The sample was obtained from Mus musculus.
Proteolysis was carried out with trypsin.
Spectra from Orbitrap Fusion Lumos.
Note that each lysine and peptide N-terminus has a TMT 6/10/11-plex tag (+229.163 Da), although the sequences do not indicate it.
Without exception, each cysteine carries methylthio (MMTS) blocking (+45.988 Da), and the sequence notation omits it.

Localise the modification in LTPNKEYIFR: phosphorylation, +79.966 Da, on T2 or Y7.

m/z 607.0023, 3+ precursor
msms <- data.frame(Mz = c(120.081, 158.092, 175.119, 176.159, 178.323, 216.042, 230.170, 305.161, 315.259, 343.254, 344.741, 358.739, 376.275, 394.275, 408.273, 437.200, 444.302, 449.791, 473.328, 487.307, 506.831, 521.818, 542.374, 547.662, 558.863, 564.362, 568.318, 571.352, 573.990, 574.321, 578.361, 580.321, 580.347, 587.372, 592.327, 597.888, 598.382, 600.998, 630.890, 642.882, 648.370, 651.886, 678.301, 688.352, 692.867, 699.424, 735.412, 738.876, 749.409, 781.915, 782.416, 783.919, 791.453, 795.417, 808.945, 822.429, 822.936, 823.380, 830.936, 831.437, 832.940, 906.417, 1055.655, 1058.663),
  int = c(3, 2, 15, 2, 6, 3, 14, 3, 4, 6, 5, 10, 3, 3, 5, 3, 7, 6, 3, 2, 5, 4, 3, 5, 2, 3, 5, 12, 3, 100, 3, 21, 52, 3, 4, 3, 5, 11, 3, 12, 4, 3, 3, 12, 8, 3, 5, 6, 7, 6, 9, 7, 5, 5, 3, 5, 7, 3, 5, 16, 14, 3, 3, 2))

Site: Y7. Peptide: LTPNKEY[Phospho]IFR. Judged by b(2) at 444.302, b(6)++ at 571.352 and y(8)++ at 688.352, the fit is to Y7 and not to T2.

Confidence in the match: very high
Interpreted peaks:
m/z 120.081: imm F
m/z 158.092: y(1)-NH3
m/z 175.119: y(1)
m/z 216.042: imm Y(ph)
m/z 230.170: tag ion
m/z 305.161: y(2)-NH3
m/z 315.259: a(1)
m/z 343.254: b(1)
m/z 444.302: b(2)
m/z 506.831: b(5)++
m/z 571.352: b(6)++
m/z 600.998: precursor-H2O+++
m/z 678.301: y(4)
m/z 688.352: y(8)++
m/z 692.867: b(7)++
m/z 738.876: y(9)++
m/z 749.409: b(8)++
m/z 822.936: b(9)++